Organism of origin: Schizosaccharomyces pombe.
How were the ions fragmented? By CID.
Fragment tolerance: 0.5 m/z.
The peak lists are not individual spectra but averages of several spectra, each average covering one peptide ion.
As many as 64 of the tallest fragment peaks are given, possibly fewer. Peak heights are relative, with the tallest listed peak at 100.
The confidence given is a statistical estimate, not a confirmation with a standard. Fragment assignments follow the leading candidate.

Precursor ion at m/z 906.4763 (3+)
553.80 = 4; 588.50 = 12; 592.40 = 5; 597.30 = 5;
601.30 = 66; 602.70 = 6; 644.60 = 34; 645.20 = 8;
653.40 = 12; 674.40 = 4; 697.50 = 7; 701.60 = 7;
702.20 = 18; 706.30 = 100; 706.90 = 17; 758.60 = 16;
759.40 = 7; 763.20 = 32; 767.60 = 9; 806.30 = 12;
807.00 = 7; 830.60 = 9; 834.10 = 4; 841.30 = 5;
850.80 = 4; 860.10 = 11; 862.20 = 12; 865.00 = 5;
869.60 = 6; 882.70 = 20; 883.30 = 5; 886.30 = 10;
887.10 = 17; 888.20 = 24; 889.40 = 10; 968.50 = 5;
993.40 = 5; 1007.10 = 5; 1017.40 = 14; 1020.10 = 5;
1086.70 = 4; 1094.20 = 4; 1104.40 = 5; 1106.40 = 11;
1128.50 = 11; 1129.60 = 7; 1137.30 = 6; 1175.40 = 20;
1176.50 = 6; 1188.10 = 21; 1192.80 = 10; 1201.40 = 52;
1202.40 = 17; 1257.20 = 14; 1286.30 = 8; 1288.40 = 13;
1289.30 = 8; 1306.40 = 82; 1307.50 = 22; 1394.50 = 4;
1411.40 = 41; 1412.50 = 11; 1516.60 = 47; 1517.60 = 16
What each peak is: 1017.40 (y9), 1104.40 (y10), 1201.40 (y11), 601.30 (y11²⁺), 1411.40 (y13), 706.30 (y13²⁺), 763.20 (y14²⁺), 806.30 (y15²⁺), 993.40 (b9), 1106.40 (b10), 553.80 (b10²⁺), 597.30 (b11²⁺), 1306.40 (b12), 702.20 (b13²⁺), 1516.60 (b14), 850.80 (b16²⁺), 1188.10 (b22²⁺), 1286.30 (b24²⁺), 1394.50 (y13-NH3), 1175.40 (b11-H2O), 1288.40 (b12-H2O), 758.60 (b14²⁺ or y21³⁺), 1176.50 (b11-H2O iso1), 1202.40 (y11 iso1), 1289.30 (b12-H2O iso1), 1307.50 (b12 iso1), 1412.50 (y13 iso1), 1517.60 (b14 iso1)
Ranked matches:
1) Q[Gln->pyro-Glu]LYGQVLHALSLPLPSSNDEQTPVK - 99%
Modified residues: cyclisation to pyroglutamate on Q1
Molecular formula: C122H193N31O39
Monoisotopic mass: 2716.4072 Da
Intensity explained: 66%
Residues whose order the peaks leave open: Q1-A9, S17-T22, P23-V24